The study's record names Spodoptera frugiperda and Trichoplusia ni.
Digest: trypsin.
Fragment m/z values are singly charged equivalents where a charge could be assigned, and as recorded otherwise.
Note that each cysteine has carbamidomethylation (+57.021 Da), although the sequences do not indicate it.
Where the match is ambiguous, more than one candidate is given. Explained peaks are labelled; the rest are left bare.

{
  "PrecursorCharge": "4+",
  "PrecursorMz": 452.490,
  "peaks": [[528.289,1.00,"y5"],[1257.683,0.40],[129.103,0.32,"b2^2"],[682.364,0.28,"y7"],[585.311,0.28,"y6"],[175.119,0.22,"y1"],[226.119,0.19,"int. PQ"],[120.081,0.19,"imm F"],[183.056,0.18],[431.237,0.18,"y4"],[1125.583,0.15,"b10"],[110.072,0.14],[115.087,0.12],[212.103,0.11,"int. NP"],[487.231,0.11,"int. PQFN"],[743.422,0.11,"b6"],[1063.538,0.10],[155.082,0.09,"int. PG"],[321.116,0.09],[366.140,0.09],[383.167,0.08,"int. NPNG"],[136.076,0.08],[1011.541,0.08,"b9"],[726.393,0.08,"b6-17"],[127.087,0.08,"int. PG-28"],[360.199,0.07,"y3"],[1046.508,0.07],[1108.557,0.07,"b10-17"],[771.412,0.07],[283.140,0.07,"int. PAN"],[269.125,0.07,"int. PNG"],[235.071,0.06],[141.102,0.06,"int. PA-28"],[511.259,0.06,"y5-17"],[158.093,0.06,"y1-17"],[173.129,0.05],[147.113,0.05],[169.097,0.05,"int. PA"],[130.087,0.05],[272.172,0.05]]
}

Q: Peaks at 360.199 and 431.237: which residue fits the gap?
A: Observed 71.038, residue mass 71.037, matched to alanine (A).

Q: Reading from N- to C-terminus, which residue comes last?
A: The residue is arginine (R).

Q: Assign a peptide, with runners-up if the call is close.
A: KKPQFNPNGNPGPANAR - 99%

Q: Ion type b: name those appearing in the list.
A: b2, b6, b9 and b10.

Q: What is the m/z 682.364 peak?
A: The annotation at m/z 682.364 is y7, which stands for the last 7 residues (PGPANAR), charge 1+.

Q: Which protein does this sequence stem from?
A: Uncharacterized protein LOC118276713 (LOC118276713, A0A9R0EQH3, Spodoptera frugiperda), residues 114 to 130 (shared; other genes: 1).

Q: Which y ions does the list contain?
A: y1, y3, y4, y5, y6 and y7.